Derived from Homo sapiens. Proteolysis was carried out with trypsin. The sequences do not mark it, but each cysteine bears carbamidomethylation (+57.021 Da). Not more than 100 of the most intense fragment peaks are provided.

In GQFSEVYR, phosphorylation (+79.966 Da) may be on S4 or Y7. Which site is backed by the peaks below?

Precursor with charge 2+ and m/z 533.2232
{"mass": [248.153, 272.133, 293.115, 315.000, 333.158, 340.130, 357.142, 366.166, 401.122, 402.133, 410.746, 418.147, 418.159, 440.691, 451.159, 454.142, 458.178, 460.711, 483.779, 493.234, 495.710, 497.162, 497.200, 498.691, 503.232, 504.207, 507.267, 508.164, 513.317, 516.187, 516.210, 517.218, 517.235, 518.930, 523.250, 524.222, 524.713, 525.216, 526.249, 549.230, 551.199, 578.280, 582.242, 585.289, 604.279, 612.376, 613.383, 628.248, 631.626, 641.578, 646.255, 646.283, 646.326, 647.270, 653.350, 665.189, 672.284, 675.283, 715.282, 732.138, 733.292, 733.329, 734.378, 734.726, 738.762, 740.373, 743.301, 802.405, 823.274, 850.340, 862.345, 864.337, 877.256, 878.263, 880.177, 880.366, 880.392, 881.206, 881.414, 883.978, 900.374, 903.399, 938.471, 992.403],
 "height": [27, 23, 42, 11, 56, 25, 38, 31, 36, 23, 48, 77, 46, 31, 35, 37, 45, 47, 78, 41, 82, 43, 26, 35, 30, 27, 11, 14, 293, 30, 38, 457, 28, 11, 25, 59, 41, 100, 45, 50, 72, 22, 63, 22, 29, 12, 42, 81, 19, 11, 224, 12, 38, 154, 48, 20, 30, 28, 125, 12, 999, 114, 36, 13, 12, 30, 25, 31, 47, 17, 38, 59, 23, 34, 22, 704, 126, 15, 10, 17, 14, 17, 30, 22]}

The ion evidence from y2 at 418.147, y3 at 517.218 and y4 at 646.255 matches a modified Y7 and not a modification on S4. The peptide is GQFSEVY(ph)R, with the modification on Y7.

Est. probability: 99%
Explained peaks: 418.147 = y2, 517.218 = y3, 646.255 = y4, 733.292 = y5, 880.366 = y6, 440.691 = y6++, 333.158 = b3, 549.230 = b5, 401.122 = y2-NH3, 628.248 = y4-H2O, 715.282 = y5-H2O, 862.345 = y6-H2O, 495.710 = y7-H2O++, 524.222 = parent-H2O++, 524.713 = parent-NH3++